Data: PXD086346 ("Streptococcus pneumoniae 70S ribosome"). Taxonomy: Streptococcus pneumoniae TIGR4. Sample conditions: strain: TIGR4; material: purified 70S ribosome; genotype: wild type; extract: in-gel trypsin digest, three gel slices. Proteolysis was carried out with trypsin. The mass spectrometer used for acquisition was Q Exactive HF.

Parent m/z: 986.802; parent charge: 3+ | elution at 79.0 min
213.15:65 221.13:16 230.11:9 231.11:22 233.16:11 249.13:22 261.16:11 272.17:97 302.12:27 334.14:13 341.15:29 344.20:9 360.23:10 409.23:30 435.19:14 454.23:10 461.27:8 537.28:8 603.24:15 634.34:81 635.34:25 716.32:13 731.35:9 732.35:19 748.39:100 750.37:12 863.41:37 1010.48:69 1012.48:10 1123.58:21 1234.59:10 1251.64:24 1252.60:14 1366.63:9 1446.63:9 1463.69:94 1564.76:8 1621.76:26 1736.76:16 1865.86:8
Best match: VIFTADGEFLEDGTPDQIFDNPQHPR
Est. probability: 0.99
Other contenders: none found
Formula: C132H192N34O44; Theoretical neutral mass: 2957.3832 Da; Bonds covered: 15 of 25; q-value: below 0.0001; Protein: Amino acid ABC transporter, ATP-binding protein (SP_1242, A0A0H2UQ97); Location: 210-235; Precursor neutral mass: 2957.384 Da; Residues whose order the peaks leave open: V1-F3, A5-L10, E11-D12, P22-Q23, P25-R26
Annotated peaks: 233.16: internal IF-28; 261.16: internal IF; 272.17: y2; 334.14: internal GEF; 341.15: internal PDQ; 360.23: b3; 409.23: y3; 435.19: internal FTAD; 454.23: internal PDQI; 461.27: b4; 634.34: y5; 731.35: y6-17; 732.35: y12^2; 748.39: y6; 863.41: y7; 1010.48: y8; 1123.58: y9; 1234.59: y10-17; 1251.64: y10; 1366.63: y11; 1463.69: y12; 1564.76: y13; 1621.76: y14; 1865.86: y16